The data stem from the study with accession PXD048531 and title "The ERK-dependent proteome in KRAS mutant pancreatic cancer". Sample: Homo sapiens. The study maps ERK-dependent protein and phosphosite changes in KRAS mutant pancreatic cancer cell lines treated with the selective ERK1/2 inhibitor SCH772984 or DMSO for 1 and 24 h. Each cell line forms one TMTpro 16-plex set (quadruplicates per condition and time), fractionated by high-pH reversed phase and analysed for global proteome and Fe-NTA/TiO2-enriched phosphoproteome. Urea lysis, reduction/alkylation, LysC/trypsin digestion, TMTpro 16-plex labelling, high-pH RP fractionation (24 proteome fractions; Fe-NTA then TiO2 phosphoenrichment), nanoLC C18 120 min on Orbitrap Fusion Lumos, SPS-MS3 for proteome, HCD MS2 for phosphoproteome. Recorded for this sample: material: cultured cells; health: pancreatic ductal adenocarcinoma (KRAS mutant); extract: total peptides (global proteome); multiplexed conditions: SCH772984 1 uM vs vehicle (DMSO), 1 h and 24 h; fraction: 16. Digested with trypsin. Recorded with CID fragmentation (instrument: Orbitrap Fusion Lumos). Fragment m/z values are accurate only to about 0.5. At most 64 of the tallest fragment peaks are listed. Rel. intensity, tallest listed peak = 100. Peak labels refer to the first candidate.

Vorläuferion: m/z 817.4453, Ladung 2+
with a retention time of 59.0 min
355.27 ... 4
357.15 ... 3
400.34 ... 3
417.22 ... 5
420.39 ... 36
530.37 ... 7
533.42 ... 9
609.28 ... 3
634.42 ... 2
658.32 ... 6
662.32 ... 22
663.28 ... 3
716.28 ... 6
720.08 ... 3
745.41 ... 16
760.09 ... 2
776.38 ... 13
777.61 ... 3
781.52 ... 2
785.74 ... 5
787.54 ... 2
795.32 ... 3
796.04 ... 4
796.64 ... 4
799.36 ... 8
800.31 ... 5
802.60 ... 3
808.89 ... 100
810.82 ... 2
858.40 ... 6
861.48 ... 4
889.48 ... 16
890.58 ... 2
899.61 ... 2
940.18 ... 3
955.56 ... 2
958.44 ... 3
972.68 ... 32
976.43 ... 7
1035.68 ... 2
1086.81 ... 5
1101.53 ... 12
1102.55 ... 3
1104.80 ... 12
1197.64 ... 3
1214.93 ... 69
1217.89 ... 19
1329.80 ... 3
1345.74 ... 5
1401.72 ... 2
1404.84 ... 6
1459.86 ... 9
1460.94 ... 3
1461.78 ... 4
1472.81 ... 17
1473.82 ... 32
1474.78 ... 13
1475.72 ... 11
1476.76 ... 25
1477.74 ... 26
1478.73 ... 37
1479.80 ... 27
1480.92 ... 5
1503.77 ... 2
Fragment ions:
417.22	y(3) +QNR
530.37	y(4) +I
658.32	y(5) +Q
745.41	y(6) +S
972.68	y(8) +NL
1101.53	y(9) +E
1214.93	y(10) +L
420.39	b(1) +[+304.2071]-D
533.42	b(2) +L
662.32	b(3) +E
776.38	b(4) +N
889.48	b(5) +L
976.43	b(6) +S
1104.80	b(7) +Q
1217.89	b(8) +I
1345.74	b(9) +Q
1459.86	b(10) +N
400.34	y(3)-NH3
955.56	y(8)-NH3
1197.64	y(10)-NH3
634.42	a(3)
808.89	precursor-H2O++
663.28	b(3) isotope
890.58	b(5) isotope
1102.55	y(9) isotope
1460.94	b(10) isotope
Rank 1: [+304.2071]-DLENLSQIQNR (99%)
Mods: a TMTpro tag on the N-terminus
Elemental formula: C62[13C]7H117N19[15N]2O24
Monoisotopic mass: 1632.8756 Da
Explained intensity: 58%
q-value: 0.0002
Protein match: Antiviral innate immune response receptor RIG-I (RIGI, O95786)
Observed mass: 1632.876 Da
Order taken from the database: none